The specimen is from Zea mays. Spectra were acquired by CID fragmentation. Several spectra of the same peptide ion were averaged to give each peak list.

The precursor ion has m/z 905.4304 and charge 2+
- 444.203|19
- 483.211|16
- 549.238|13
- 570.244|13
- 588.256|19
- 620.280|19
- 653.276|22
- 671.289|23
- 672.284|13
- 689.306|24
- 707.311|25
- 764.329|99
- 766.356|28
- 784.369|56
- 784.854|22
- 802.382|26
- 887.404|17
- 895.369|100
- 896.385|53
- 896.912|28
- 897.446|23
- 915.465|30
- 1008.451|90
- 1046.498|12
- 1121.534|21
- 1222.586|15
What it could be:
* ELNSGSTIIMGSASDEAK (99%)
Mods: none
Theoretical neutral mass: 1808.8462 Da
Intensity explained: 82%
Cleavages seen: 9 of 17
Residues the ladder does not order: E1-S4, G5-S6, S14-K18
Assigned peaks: b4 = 444.20, b5-H2O = 483.21, y5 = 549.24, b6-H2O = 570.24, b6 = 588.26, y6 = 620.28, b7-H2O = 671.29, b7-H2O iso1 = 672.28, b7 = 689.31, y7 = 707.31, y8 = 764.33, b8 = 802.38, y9 = 895.37, y9 iso1 = 896.39, parent-NH3^2 = 896.91, b9-H2O = 897.45, b9 = 915.47, y10 = 1008.45, b10 = 1046.50, y11 = 1121.53, y12 = 1222.59